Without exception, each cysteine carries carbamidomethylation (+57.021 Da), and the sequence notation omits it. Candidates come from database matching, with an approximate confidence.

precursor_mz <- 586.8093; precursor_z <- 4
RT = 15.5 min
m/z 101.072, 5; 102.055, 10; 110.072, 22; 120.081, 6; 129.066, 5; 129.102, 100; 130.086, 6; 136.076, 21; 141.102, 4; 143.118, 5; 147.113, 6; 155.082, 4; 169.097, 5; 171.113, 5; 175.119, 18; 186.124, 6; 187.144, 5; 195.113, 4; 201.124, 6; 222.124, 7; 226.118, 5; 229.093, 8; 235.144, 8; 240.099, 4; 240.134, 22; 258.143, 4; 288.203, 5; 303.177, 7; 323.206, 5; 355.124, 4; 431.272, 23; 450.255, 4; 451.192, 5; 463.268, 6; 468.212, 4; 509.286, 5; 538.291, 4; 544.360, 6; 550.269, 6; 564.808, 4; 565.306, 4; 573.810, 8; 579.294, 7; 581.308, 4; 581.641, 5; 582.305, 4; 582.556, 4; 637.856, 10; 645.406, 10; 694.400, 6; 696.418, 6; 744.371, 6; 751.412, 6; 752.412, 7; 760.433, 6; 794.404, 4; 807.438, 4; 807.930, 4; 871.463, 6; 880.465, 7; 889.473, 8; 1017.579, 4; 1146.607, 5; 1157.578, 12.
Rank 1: EKNNVEQDLKEKEDTIKQR (99%)
Modifications: none
Formula: C97H166N30O37
Precursor error: +2.2 ppm
Intensity explained: 38%
Bond coverage: 13 of 18
Source protein: Epidermal growth factor receptor substrate 15 (EPS15, P42566)
Residues: 348-366
Taxon: Homo sapiens
Precursor neutral mass: 2343.208 Da
Assigned peaks:
immonium Q	101.072
a1+	102.055
y1+	175.119
b2-H2O+	240.134
b2+	258.143
y2+	303.177
y5++	323.206
y3+	431.272
y11+++	463.268
y8++	509.286
y4+	544.360
y9-H2O++	564.808
y9-H2O++ M+1	565.306
y9++	573.810
precursor-H2O++++	582.305
precursor-NH3++++	582.556
y10++	637.856
y5+	645.406
y11++	694.400
y6+	760.433
y13-NH3++	807.438
y7-H2O+	871.463
y14++	880.465
y7+	889.473
y8+	1017.579
y9+	1146.607

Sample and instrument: Taxonomy: Homo sapiens. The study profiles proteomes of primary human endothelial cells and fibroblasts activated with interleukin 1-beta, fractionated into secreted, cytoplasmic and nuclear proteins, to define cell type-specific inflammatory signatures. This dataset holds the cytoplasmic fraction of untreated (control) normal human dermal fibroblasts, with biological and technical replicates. Sample details: material: primary fibroblasts; treatment: untreated control; extract: cytoplasmic fraction; method: LC-MS/MS data-dependent, Q Exactive, label-free. For digestion, trypsin was used. These are HCD spectra.